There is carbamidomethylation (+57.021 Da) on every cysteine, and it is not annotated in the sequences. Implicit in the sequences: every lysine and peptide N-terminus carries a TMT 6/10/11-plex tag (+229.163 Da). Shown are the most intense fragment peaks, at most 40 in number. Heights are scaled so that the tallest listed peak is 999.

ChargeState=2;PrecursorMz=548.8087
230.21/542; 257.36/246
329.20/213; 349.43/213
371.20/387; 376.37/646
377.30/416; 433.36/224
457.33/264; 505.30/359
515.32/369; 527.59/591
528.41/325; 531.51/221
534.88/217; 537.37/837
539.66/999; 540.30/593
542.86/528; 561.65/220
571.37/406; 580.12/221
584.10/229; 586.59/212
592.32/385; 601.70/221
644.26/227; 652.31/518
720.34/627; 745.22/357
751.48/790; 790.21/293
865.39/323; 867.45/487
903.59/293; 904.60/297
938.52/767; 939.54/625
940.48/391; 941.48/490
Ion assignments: 329.20 y3-NH3, 505.30 b2, 539.66 parent-H2O^2+, 592.32 y5, 652.31 b3, 720.34 y6, 751.48 b4, 865.39 b5, 904.60 b6-H2O
First choice: FQFVNGR
Certainty: 95%
Also possible: none
Elemental formula: C48[13C]4H78N13[15N]O12 | Precursor error: +0.0 ppm | Matched intensity: 27% | Bond coverage: 5 of 6 | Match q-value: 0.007

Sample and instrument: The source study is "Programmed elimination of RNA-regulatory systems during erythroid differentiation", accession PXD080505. The study covers Homo sapiens and Mus musculus. Cleaved with trypsin. Acquired with CID fragmentation. Fragments were measured at unit resolution, so match them within 0.5 m/z.